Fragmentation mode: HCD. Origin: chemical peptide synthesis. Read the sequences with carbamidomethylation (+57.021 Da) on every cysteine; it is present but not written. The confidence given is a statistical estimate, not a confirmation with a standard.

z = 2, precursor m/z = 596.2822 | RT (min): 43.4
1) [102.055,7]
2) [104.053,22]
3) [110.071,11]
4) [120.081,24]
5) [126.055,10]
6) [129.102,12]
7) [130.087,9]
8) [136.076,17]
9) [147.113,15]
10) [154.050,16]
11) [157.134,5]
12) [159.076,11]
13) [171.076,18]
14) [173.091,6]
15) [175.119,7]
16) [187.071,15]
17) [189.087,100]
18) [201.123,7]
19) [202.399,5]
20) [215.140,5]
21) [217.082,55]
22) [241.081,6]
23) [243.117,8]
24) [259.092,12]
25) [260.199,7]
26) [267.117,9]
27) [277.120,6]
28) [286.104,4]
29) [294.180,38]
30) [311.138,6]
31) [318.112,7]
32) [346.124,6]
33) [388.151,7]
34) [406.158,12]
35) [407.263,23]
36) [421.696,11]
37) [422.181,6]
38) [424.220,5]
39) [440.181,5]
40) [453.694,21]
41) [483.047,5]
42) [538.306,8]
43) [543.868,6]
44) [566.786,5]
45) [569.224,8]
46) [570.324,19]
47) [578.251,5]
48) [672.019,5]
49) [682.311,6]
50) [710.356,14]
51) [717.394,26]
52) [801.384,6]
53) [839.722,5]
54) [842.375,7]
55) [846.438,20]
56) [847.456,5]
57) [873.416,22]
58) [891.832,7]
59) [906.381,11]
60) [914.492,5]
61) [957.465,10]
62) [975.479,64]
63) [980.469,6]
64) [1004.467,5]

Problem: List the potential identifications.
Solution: SEEEFYLFK
Probability: 0.99

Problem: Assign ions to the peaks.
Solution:
y1: 147.113
y2: 294.180
y3: 407.263
y4: 570.324
y5: 717.394
y6: 846.438
y7: 975.479
b2: 217.082
b3: 346.124
y1-H2O: 129.102
y1-NH3: 130.087
y7-H2O: 957.465
a2: 189.087
int EE-H2O: 241.081
int EE: 259.092
int EF: 277.120
int FY: 311.138
int EEF-H2O: 388.151
int EEF: 406.158
int FYL: 424.220
int EFY: 440.181
int EEFY: 569.224
imm. E: 102.055
imm. F: 120.081
imm. Y: 136.076

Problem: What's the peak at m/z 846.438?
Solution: m/z 846.438 represents y6, namely the last 6 residues (EFYLFK), charge 1+.